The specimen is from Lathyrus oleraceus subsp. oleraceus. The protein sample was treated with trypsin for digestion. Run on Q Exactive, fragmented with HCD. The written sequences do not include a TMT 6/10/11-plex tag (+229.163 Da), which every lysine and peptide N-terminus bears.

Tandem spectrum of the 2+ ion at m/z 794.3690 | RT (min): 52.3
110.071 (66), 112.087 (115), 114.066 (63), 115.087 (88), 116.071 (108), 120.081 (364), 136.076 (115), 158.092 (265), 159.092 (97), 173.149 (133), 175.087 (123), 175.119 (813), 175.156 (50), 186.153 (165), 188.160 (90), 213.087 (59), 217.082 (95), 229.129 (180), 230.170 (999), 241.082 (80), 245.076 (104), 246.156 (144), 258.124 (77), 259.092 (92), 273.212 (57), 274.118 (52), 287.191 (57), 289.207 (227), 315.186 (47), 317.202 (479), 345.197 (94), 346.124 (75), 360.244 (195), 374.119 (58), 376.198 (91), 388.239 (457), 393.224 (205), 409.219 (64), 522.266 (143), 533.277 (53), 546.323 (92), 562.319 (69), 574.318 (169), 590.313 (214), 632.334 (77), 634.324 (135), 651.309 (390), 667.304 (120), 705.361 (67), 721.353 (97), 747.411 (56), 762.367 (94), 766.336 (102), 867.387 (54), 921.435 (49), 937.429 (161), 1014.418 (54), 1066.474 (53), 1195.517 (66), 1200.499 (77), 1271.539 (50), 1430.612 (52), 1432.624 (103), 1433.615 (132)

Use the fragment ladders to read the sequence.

Precursor m/z 794.3690, charge 2+, neutral mass 1586.723 Da.

Reading the y ions from the C-terminus, with water plus a proton (19.018) as the start:
y1 175.119: +156.101 = R
y2 246.156: +71.037 = A
y3 393.224: +147.068 = F
y4 522.266: +129.042 = E
y5 651.309: +129.043 = E
y6 766.336: +115.027 = D
y7 867.387: +101.051 = T
y8 1014.418: +147.031 = M(+15.99)
y9 1200.499: +186.081 = W
y10 1271.539: +71.040 = A
Last y -> MH+ (whole peptide): 316.19 = S with the terminal +229.16

b series, N-terminal end first, starting from the mass of a proton (1.007):
b1 317.202: +316.195 = S with the terminal +229.16
b2 388.239: +71.037 = A
b3 574.318: +186.079 = W
b4 721.353: +147.035 = M(+15.99)
b6 937.429: +216.076 = maybe C + L/I, or D + T, or E + S; order not shown
b7 1066.474: +129.045 = E
b8 1195.517: +129.043 = E
Taking water and the last b ion from MH+ leaves 374.20 = a gap of unknown composition

The peptide assignment is SAWM[Oxidation]TDEEFAR, for which the calculated mass is 1586.724 Da.

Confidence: confident
What each peak is: 175.12 (y1), 246.16 (y2), 393.22 (y3), 522.27 (y4), 651.31 (y5), 766.34 (y6), 867.39 (y7), 1014.42 (y8), 1200.50 (y9), 1271.54 (y10), 317.20 (b1), 388.24 (b2), 574.32 (b3), 721.35 (b4), 937.43 (b6), 1066.47 (b7), 1195.52 (b8), 158.09 (y1-NH3), 229.13 (y2-NH3), 376.20 (y3-NH3), 289.21 (a1), 360.24 (a2), 546.32 (a3), 762.37 (p-CH4SO²⁺), 217.08 (internal TD), 241.08 (internal EE-H2O), 245.08 (internal DE), 258.12 (internal AW), 259.09 (internal EE), 346.12 (internal TDE), 374.12 (internal DEE), 112.09 (immonium R-NH3), 120.08 (immonium F), 159.09 (immonium W), 230.17 (whole tag)